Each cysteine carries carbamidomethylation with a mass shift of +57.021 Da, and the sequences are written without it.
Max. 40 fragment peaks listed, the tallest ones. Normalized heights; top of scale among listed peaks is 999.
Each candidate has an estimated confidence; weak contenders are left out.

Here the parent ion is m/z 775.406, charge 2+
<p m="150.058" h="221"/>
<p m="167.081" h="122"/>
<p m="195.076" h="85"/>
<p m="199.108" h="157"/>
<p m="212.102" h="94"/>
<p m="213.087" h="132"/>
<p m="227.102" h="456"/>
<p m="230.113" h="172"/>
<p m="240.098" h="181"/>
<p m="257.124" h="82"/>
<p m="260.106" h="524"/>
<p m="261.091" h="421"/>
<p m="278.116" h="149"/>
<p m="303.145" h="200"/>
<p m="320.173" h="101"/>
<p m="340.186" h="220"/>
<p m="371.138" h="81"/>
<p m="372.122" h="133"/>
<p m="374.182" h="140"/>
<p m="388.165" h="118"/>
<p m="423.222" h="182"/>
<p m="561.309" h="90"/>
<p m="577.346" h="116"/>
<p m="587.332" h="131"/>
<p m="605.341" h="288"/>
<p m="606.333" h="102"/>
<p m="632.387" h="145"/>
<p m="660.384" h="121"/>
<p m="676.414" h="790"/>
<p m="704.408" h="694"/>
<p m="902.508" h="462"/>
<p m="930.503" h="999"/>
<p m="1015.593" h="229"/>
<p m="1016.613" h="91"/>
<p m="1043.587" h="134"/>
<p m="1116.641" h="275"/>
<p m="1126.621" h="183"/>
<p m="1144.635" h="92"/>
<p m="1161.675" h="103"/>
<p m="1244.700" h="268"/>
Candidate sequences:
#1 YRALTVPELTQQM: almost certain, 99%
Mods: none | Molecular formula: C68H112N18O21S | Calculated mass: 1548.7970 Da | Intensity explained: 80% | Backbone bonds with an ion: 8 of 12 | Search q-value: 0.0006 | Residues the ladder does not order: Y1-R2, A3-T5, P7-E8
Ion assignments: 150.06 [y1] | 199.11 [int(PE-CO)] | 212.10 [int(TQ-H2O)] | 227.10 [int(PE)] | 230.11 [int(TQ)] | 257.12 [int(QQ)] | 260.11 [y2-H2O] | 261.09 [y2-NH3] | 278.12 [y2] | 303.15 [b2-NH3] | 320.17 [b2] | 340.19 [int(PEL)] | 374.18 [b3-NH3] | 388.17 [y3-H2O] | 577.35 [a5] | 587.33 [b5-H2O] | 605.34 [b5] | 676.41 [a6] | 704.41 [b6] | 902.51 [a8] | 930.50 [b8] | 1015.59 [a9] | 1043.59 [b9] | 1116.64 [a10] | 1126.62 [b10-H2O] | 1144.64 [b10]

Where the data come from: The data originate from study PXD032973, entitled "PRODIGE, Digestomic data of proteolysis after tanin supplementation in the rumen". The sample originates from Medicago x varia. Peptides from in vitro digestion extracted as in published meat-digestion protocol; identification by high-resolution LC-MS/MS (LTQ Orbitrap Velos, Q Exactive HF), label-free quantitation of peptidomic and proteomic data. Proteolytic digestion was not part of the sample preparation.